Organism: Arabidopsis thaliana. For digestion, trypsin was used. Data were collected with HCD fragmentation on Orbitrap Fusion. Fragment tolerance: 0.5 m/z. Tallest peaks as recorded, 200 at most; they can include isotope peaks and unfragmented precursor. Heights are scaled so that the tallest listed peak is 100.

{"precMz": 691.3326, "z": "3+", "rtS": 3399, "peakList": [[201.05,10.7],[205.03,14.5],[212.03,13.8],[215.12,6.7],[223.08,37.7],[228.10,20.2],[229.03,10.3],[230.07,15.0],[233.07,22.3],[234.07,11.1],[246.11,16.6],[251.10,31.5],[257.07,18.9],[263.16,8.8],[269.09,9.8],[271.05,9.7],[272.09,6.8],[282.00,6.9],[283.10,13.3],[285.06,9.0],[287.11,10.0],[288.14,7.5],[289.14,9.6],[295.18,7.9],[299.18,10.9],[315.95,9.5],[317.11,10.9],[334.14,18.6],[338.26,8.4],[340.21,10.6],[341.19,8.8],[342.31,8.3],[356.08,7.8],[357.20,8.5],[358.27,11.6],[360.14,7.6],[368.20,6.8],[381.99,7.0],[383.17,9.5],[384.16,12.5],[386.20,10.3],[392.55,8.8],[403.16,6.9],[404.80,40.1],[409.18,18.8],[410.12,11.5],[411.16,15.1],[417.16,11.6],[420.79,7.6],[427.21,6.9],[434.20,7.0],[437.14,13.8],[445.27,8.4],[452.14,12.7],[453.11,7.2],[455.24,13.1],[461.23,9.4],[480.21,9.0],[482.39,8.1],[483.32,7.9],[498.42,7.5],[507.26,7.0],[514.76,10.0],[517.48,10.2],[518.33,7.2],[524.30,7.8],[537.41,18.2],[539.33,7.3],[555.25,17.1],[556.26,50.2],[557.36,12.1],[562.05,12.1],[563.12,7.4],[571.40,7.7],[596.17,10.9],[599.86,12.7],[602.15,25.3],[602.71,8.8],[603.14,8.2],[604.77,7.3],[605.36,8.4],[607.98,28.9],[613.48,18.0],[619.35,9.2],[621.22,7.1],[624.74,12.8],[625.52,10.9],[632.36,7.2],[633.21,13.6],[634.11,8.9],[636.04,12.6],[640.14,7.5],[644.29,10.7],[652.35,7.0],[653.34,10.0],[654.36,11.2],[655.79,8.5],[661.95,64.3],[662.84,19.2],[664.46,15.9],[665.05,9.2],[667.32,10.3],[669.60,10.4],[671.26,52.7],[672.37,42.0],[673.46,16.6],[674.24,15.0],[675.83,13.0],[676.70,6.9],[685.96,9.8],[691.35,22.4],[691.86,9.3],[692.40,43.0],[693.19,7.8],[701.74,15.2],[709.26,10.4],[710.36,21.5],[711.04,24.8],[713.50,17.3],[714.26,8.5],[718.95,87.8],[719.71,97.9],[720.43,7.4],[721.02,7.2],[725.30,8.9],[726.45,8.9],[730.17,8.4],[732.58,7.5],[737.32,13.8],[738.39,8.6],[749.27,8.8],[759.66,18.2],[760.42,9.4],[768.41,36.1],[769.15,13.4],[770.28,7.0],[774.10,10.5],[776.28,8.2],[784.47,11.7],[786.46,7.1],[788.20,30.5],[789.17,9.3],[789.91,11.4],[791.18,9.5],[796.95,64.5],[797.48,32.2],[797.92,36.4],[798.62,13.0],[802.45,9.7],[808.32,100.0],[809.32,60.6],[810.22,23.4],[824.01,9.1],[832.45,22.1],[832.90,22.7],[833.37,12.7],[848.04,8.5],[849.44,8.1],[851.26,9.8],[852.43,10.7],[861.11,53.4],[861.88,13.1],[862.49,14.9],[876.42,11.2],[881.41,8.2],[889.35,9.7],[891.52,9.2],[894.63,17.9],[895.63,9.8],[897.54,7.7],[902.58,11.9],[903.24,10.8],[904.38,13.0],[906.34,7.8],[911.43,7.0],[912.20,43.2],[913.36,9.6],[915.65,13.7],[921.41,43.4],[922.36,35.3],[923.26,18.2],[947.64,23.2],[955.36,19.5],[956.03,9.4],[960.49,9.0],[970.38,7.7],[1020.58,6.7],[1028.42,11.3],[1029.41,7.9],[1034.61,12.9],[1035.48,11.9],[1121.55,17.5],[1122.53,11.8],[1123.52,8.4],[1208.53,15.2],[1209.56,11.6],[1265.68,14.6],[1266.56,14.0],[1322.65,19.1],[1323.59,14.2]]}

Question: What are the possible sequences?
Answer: YSTGAGVNGGSSLIHDFYAR
Certainty: 99%

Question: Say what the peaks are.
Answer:
808.32	y6+
718.95	y13++
796.95	y15++
661.95	y12++
809.32	y6+ 13C
861.11	y17++
671.26	y5+
556.26	y4+
921.41	y7+
404.80	y6++
223.08	a2+
768.41	y14++
251.10	b2+
233.07	b2-H2O+
832.45	y16++ or b17++
228.10	y2-H2O+
1322.65	y12+
409.18	y3+
334.14	b3-H2O+
1121.55	y9+
246.11	y2+
1208.53	y10+
1265.68	y11+
1323.59	y12+ 13C
1266.56	y11+ 13C
557.36	y4+ 13C
1122.53	y9+ 13C
1209.56	y10+ 13C
480.21	b5+
604.77	y10++
911.43	y18++

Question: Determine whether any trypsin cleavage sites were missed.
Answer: None present.